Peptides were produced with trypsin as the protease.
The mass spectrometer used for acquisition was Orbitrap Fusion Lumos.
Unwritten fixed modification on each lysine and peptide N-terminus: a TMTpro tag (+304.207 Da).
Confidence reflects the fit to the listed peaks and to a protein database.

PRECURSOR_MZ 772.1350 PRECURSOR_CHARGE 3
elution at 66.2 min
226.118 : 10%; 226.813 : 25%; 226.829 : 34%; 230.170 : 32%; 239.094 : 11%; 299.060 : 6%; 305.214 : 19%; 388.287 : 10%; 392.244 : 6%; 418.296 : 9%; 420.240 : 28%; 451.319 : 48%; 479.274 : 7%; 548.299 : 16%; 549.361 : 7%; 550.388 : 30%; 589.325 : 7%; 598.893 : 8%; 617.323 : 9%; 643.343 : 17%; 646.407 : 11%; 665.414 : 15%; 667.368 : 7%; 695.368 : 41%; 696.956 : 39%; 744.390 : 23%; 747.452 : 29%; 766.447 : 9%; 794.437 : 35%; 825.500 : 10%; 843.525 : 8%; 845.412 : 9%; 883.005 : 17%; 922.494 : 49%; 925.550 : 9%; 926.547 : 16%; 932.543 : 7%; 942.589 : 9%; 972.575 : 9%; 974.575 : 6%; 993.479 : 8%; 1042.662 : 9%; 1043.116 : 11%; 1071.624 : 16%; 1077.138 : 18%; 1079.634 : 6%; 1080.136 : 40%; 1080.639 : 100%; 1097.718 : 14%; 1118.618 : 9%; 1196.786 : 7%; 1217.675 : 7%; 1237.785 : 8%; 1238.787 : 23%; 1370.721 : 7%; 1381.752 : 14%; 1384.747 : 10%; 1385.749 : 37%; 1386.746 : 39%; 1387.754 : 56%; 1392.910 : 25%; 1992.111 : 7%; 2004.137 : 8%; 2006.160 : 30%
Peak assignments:
451.319,y1
550.388,y2
665.414,y3
1097.718,y4
549.361,y4^2+
1196.786,y5
598.893,y5^2+
1392.910,y7
696.956,y7^2+
420.240,b1
548.299,b2
695.368,b3
794.437,b4
922.494,b5
1118.618,b7
1217.675,b8
825.500,b9^2+
883.005,b10^2+
932.543,b11^2+
392.244,a1
667.368,a3
843.525,internal PVVKD
942.589,internal PVVKDV
305.214,whole tag
Top candidate: DQFVQPVVKDVK (confidence 99%)
Elemental formula: C88[13C]21H179N19[15N]6O28
Calculated monoisotopic mass: 2313.3878 Da
Bond coverage: 10 of 11
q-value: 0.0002
Residues whose order the peaks leave open: P6-V7